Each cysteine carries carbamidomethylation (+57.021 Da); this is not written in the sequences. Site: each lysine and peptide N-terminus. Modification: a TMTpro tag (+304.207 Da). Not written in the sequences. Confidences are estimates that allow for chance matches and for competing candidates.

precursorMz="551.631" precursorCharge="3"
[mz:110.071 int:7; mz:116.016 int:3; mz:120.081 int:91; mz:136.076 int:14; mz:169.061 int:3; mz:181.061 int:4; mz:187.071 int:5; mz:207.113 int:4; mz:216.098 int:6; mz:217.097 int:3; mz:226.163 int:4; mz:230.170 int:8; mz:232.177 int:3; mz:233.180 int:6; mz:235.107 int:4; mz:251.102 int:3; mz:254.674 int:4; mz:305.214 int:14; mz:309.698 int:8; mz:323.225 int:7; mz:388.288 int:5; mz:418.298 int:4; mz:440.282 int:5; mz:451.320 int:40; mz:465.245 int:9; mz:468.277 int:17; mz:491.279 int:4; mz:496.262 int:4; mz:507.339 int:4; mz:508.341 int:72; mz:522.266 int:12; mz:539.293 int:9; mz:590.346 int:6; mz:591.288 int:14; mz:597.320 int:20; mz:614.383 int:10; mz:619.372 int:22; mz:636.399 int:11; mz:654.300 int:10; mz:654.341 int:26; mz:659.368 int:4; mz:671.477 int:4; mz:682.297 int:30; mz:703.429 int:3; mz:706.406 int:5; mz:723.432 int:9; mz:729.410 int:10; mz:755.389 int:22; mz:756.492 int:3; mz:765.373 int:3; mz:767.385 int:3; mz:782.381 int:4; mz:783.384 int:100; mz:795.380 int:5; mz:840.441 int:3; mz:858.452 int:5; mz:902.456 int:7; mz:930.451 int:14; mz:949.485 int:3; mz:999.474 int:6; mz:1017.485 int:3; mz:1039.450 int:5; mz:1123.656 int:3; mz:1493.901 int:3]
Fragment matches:
* 783.384 = b4
* 120.081 = imm(F)
* 508.341 = y2
* 451.320 = y1
* 654.341 = b3
* 755.389 = a4
* 619.372 = y3-NH3
* 597.320 = b2
* 468.277 = b1
* 136.076 = imm(Y)
* 305.214 = intact tag
* 930.451 = b5
* 636.399 = y3
* 723.432 = y4
* 902.456 = a5
* 216.098 = int. SQ
* 999.474 = b6-H2O
* 440.282 = a1
* 187.071 = int. EG
* 706.406 = y4-NH3
* 226.163 = y1++
* 207.113 = int. FS-CO
* 254.674 = y2++
* 235.107 = int. FS
* 1017.485 = b6
* 169.061 = int. EG-H2O
* 217.097 = int. FS-H2O
* 765.373 = b4-H2O
Sequences that fit:
1. YEGEFSQGK - near certain
Elemental formula: C62[13C]14H115N13[15N]4O23; Theoretical neutral mass: 1651.8703 Da; Bond coverage: 8 of 8; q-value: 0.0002; Neutral mass: 1651.871 Da

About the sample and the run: The sample under study is from Rattus norvegicus. Conditions of this sample: material: hippocampus; time: aged (70 weeks old at start); tmt mix: ethanol gavage and water gavage rats; fraction: 21. The proteins were cleaved with trypsin. Instrument for these spectra: Q Exactive HF.